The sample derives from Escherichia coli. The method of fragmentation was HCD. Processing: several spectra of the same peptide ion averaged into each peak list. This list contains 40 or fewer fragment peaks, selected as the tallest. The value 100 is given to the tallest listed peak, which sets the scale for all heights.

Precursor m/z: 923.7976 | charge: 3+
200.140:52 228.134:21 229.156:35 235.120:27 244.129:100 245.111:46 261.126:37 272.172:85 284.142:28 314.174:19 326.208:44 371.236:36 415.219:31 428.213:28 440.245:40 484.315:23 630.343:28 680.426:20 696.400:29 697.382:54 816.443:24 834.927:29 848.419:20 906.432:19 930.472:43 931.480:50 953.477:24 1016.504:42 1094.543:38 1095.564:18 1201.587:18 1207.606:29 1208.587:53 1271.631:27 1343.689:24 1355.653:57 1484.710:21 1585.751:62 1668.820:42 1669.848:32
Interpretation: QVPWVQPHEPPVGDIHSGYWELAK
Confidence: uncertain, 60%
Matched peaks:
a2	200.140
b2	228.134
y15++	834.927
y8	953.477
y18++	1016.504
y22++	1271.631